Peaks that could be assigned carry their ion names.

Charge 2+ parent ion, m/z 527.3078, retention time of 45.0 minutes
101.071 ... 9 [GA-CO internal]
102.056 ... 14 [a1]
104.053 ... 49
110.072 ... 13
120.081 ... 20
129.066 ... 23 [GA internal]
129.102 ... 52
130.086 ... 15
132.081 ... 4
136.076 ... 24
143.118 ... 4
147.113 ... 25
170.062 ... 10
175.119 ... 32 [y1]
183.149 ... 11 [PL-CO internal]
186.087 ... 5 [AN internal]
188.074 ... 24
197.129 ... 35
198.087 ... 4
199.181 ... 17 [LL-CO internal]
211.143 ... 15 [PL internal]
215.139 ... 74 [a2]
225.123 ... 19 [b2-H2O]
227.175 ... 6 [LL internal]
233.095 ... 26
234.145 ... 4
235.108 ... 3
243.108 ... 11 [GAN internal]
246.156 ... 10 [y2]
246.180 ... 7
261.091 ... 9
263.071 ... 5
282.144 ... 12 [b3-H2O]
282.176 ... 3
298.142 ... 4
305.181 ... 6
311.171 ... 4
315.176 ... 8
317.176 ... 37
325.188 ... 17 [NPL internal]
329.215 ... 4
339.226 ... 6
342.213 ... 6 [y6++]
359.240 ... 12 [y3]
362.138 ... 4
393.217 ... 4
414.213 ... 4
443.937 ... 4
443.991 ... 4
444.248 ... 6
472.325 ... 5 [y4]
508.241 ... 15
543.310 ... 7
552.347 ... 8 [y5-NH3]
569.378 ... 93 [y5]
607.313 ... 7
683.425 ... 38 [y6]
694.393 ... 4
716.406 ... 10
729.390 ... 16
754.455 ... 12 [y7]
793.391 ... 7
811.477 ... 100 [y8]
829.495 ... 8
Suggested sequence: EIGANPLLAR, almost certain, 99%
Monoisotopic mass: 1052.5978 Da; Error: +3.0 ppm; Cleavages seen: 8 of 9; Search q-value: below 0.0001; Observed mass: 1052.601 Da; Stretches of unproven order: E1-I2
Probable co-eluting peptide: MEWVDM(+15.99)VK, 2+, precursor 527.24. Ions: 147.11 (y1); 246.18 (y2); 261.09 (b2); 393.22 (y3); 508.24 (y4); 607.31 (y5); 793.39 (y6)

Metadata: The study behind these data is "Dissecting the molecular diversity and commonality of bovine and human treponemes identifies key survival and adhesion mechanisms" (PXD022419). Sample details: material: cell pellet. Proteins were proteolysed with trypsin. Source instrument: Q Exactive.